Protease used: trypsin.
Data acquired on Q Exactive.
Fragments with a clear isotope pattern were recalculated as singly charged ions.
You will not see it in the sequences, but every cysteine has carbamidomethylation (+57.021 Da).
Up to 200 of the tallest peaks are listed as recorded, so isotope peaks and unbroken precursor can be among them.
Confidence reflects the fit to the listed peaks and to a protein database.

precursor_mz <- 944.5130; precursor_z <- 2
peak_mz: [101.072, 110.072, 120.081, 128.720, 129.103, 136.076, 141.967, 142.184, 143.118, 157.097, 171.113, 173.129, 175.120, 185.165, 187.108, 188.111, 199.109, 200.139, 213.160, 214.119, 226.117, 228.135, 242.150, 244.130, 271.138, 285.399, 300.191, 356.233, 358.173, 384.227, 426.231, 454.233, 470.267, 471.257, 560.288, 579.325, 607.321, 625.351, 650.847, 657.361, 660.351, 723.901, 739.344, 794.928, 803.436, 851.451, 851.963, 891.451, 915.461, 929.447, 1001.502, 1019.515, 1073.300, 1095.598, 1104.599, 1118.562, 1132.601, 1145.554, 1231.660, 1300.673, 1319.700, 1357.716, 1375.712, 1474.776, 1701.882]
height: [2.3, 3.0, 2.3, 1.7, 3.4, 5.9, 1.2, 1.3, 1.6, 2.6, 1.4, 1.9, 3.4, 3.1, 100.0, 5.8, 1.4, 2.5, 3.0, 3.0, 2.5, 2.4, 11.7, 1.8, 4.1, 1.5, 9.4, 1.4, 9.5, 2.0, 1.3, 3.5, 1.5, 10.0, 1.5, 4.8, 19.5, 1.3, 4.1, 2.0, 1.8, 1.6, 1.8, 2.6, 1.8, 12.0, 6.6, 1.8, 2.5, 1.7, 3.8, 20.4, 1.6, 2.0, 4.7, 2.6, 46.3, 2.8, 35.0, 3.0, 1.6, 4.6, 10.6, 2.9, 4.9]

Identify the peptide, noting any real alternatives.
IQVEHPVSELVSGVNLPA (99%)

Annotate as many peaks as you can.
101.072 = immonium Q; 110.072 = immonium H; 129.103 = int GV-CO; 157.097 = int GV; 185.165 = int LV-CO; 187.108 = y2; 188.111 = y2 M+1; 200.139 = int QV-CO; 213.160 = int LV; 214.119 = int VN; 226.117 = int VSG-H2O; 228.135 = int QV; 242.150 = b2; 244.130 = int VSG; 271.138 = int GVN; 300.191 = y3; 358.173 = int SGVN; 470.267 = b4; 579.325 = a5; 607.321 = b5; 625.351 = int PVSELV; 650.847 = b12-H2O++; 657.361 = y7; 794.928 = b15++; 803.436 = b7; 851.451 = b16++; 1001.502 = b9-H2O; 1019.515 = b9; 1104.599 = a10; 1132.601 = b10; 1231.660 = b11; 1300.673 = b12-H2O; 1357.716 = b13-H2O; 1375.712 = b13; 1474.776 = b14; 1701.882 = b16